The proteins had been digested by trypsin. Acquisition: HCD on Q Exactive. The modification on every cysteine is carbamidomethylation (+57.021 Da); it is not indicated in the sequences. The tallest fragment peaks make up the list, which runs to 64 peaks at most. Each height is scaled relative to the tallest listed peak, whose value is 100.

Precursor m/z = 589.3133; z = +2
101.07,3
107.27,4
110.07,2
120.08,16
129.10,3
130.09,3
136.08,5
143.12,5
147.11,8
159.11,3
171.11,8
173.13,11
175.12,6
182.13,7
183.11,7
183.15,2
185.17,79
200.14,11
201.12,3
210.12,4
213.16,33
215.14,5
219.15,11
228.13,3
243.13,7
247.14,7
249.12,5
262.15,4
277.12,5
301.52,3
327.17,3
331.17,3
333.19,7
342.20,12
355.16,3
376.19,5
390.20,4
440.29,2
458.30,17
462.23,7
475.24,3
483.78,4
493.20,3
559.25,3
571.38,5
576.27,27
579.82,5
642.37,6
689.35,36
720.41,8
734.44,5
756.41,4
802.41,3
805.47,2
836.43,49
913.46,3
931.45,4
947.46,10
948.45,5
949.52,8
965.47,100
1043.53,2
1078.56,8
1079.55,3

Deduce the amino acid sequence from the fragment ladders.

Taking the precursor at m/z 589.3133 with its charge of 2+, we get a neutral mass of 1176.612 Da.

We read the y series from the C-terminus, starting from water plus a proton (19.018):
y1 175.12: +156.10 = R
y2 262.15: +87.03 = S
y3 333.19: +71.04 = A
y4 462.23: +129.04 = E
y5 576.27: +114.04 = N
y7 836.43: +260.16 = possibly F + L/I
y8 965.47: +129.04 = E
y9 1078.56: +113.09 = L/I
The last y ion falls 99.06 short of MH+, which corresponds to V

From a start of one proton (1.007), the b ions read from the N-terminal end:
b2 213.16: +212.15 = possibly L/I + V
b3 342.20: +129.04 = E

Reading, N- to C-terminus: VLE<260.16>NEASR (unresolved stretches are given as masses). Any L could be I.

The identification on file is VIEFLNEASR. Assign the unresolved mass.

FL accounts for the 260.16 gap (calc. 260.152).
Calculated mass 1176.614 Da; observed 1176.612 Da.

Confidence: very high, 99%
Peaks accounted for: imm. F = 120.08; y1 = 175.12; a2 = 185.17; int. LN-28 = 200.14; b2 = 213.16; int. IE-28 = 215.14; int. LN = 228.13; int. IE = 243.13; int. EF-28 = 249.12; y2 = 262.15; int. EF = 277.12; y3 = 333.19; b3 = 342.20; int. IEF = 390.20; y4 = 462.23; y5-17 = 559.25; y5 = 576.27; y7 = 836.43; y8-18 = 947.46; y8-17 = 948.45; y8 = 965.47; y9 = 1078.56